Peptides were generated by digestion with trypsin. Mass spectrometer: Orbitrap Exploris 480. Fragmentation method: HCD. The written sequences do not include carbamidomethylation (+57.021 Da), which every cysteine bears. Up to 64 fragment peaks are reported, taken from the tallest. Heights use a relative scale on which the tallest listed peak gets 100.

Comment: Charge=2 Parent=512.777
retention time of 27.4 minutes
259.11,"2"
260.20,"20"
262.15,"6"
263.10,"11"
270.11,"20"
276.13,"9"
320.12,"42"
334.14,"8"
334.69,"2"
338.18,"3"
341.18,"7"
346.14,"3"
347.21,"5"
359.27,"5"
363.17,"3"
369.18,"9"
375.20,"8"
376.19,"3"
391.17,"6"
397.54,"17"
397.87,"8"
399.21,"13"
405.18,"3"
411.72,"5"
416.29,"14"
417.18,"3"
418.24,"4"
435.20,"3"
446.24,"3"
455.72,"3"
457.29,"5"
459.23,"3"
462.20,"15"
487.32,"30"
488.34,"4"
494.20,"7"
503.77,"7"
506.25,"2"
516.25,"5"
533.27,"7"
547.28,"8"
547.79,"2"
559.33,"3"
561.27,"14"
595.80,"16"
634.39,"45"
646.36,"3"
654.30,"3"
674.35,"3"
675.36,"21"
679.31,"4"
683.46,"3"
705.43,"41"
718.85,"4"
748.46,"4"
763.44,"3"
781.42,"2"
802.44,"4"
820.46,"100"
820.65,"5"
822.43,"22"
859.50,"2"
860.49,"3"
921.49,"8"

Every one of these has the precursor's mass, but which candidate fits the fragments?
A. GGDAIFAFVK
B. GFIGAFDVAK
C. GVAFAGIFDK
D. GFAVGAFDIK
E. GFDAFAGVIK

The answer is E.

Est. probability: 99%
Assigned peaks: {"260.20": "y2", "359.27": "y3", "416.29": "y4", "487.32": "y5", "634.39": "y6", "705.43": "y7", "820.46": "y8", "320.12": "b3", "391.17": "b4", "802.44": "y8-18", "363.17": "a4", "503.77": "p-18^2", "263.10": "internal FD", "276.13": "internal FAG", "334.14": "internal FDA", "375.20": "internal FAGV", "405.18": "internal DAFA"}
Probably mixed in: EAFPGDVFYLHSR [z=3] - y2 262.15, y3 399.21, y5 675.36, y6 822.43, y7 921.49